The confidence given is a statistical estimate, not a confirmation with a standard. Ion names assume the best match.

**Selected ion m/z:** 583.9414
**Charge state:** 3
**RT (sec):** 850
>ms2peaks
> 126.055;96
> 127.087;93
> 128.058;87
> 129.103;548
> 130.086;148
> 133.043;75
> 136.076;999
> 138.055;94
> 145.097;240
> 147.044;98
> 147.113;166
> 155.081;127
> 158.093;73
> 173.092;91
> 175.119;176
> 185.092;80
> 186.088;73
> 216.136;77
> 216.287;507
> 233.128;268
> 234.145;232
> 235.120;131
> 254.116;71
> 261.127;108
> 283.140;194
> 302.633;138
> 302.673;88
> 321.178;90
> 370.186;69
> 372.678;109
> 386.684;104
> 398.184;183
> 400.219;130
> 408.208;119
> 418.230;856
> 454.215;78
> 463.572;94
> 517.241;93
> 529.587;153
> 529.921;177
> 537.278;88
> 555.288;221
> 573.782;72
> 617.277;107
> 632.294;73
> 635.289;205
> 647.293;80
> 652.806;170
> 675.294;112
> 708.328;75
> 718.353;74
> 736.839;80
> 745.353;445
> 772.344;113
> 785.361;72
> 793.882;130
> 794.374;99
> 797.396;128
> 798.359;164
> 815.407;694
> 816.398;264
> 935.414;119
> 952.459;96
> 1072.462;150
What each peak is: 147.113 (y1), 234.145 (y2), 321.178 (y3), 418.230 (y4), 555.288 (y5), 718.353 (y6), 815.407 (y7), 408.208 (y7++), 952.459 (y8), 573.782 (y10++), 652.806 (y12++), 745.353 (y14++), 793.882 (y15++), 529.587 (y15+++), 261.127 (b2), 517.241 (b5), 798.359 (b8), 935.414 (b9), 129.103 (y1-H2O), 130.086 (y1-NH3), 216.136 (y2-H2O), 400.219 (y4-H2O), 537.278 (y5-H2O), 797.396 (y7-H2O), 708.328 (y13-NH3++), 736.839 (y14-NH3++), 785.361 (y15-NH3++), 233.128 (a2), 127.087 (int PG-CO), 155.081 (int PG), 158.093 (int GQ-CO), 185.092 (int PS), 186.088 (int GQ), 235.120 (int HP), 283.140 (int PGQ), 398.184 (int HPY), 136.076 (immonium Y), 529.921 (y15+++ iso1)
Peptide call: YPGQASGHHPYHPSSK (0.99)
PTMs: none
Formula: C78H108N24O23
Calculated monoisotopic mass: 1748.8019 Da
Precursor mass error: +0.3 ppm
Intensity explained: 69%
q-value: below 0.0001
From protein: Expressed conserved protein (EmuJ_000412500, A0A068Y422)
Organism: Echinococcus multilocularis
Neutral mass: 1748.802 Da

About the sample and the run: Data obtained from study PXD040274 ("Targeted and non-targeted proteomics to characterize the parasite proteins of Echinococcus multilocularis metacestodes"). The analysed material came from Echinococcus multilocularis. Experimental condition: material: metacestode vesicle tissue; method: nanoLC C18, Q Exactive, data-dependent label-free. Proteolysis was carried out with trypsin. Precursor fragmentation: HCD.